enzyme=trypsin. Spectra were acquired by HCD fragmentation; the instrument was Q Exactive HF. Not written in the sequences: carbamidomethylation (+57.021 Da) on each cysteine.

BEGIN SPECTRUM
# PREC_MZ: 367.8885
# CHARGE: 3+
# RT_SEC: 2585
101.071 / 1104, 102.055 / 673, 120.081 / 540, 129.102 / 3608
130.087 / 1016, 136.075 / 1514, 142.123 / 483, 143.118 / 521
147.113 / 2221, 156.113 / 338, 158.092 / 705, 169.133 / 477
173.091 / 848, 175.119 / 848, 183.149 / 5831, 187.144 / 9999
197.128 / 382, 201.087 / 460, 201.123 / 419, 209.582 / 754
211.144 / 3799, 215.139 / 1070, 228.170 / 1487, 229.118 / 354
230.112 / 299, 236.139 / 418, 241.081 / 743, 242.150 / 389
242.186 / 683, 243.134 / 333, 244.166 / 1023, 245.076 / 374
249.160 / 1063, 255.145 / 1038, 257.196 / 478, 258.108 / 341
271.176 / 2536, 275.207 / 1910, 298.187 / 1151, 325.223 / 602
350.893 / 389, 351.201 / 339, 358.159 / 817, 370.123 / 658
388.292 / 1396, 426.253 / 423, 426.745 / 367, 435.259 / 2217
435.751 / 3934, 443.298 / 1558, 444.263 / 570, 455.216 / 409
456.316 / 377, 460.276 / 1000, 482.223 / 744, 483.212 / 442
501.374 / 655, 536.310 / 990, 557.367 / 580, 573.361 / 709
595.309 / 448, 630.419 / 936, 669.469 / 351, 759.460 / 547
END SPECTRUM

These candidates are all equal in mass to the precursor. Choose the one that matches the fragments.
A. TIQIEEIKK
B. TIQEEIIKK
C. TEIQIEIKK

B. Tally of matched b and y ions: 6 for A, 8 for B and 4 for C.

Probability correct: 99%
Peak labels: 101.071 (immonium Q), 102.055 (immonium E), 129.102 (y1-H2O), 130.087 (y1-NH3), 147.113 (y1), 187.144 (a2), 197.128 (b2-H2O), 215.139 (b2), 257.196 (y2-H2O), 275.207 (y2), 388.292 (y3), 435.259 (y7-H2O++), 435.751 (y7-NH3++), 444.263 (y7++), 455.216 (b4-NH3), 501.374 (y4), 630.419 (y5), 759.460 (y6)